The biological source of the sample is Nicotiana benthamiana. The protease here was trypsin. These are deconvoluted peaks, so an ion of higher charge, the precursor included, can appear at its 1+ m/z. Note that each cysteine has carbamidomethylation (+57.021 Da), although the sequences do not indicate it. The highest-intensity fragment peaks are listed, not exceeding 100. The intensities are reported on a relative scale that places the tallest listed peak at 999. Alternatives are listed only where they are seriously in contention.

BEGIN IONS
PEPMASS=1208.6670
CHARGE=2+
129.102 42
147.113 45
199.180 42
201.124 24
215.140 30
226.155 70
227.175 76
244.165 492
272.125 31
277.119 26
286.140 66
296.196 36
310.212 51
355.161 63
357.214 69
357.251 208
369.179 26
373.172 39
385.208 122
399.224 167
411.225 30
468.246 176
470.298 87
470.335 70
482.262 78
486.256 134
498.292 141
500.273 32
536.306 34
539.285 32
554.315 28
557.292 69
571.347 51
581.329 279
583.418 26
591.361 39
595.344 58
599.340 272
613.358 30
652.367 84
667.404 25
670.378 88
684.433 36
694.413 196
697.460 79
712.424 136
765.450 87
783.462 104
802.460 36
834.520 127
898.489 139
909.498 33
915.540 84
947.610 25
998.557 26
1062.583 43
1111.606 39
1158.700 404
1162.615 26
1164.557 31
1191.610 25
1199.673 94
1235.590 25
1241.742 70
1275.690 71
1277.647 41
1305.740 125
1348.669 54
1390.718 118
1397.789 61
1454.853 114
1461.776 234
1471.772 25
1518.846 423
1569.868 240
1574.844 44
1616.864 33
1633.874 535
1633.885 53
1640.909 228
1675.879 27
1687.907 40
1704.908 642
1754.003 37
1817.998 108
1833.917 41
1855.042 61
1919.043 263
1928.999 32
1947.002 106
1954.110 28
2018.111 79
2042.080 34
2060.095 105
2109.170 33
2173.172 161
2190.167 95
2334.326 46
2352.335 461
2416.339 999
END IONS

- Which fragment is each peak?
  * 147.11 = y1 +K
* 244.17 = y2 +P
* 357.25 = y3 +L
* 470.34 = y4 +L
* 583.42 = y5 +L
* 697.46 = y6 +N
* 834.52 = y7 +H
* 947.61 = y8 +I
* 1158.70 = y10 +PN
* 1305.74 = y11 +M(ox)
* 1518.85 = y14 +GGV
* 1633.87 = y15 +N(deam)
* 1704.91 = y16 +A
* 1818.00 = y17 +I
* 909.50 = y17(2+)
* 1919.04 = y18 +T
* 2018.11 = y19 +V
* 2190.17 = y21 +GD
* 227.18 = b2 +LL
* 399.22 = b4 +GD
* 498.29 = b5 +V
* 599.34 = b6 +T
* 712.42 = b7 +I
* 783.46 = b8 +A
* 898.49 = b9 +N(deam)
* 1111.61 = b12 +GGV
* 1833.92 = b18
* 1947.00 = b19 +L
* 2060.10 = b20 +L
* 2173.17 = b21 +L
* 129.10 = y1-H2O
* 226.16 = y2-H2O
* 1241.74 = y11-CH4SO
* 1454.85 = y14-CH4SO
* 1569.87 = y15-CH4SO
* 1640.91 = y16-CH4SO
* 1754.00 = y17-CH4SO
* 1855.04 = y18-CH4SO
* 1954.11 = y19-CH4SO
* 581.33 = b6-H2O
* 694.41 = b7-H2O
* 765.45 = b8-H2O
* 1929.00 = b19-H2O
* 2042.08 = b20-H2O
* 2109.17 = b21-CH4SO
* 199.18 = a2
* 470.30 = a5
* 571.35 = a6
* 684.43 = a7
* 1199.67 = parent-H2O(2+)
* 2416.34 = parent
* 201.12 = int VT
* 215.14 = int TI
* 272.13 = int GDV
* 286.14 = int LGD
* 373.17 = int GDVT
* 385.21 = int LGDV

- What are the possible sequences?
  LLGDVTIAN(deam)GGVM(ox)PNIHNLLLPK
Match probability: 99%

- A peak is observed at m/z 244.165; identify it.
  Peak at m/z 244.165, assigned y2: the last 2 residues (PK), charge 1+.

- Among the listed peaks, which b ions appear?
  b2, b4, b5, b6, b7, b8, b9, b12, b18, b19, b20 and b21.

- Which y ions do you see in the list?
  y1, y2, y3, y4, y5, y6, y7, y8, y10, y11, y14, y15, y16, y17, y18, y19 and y21.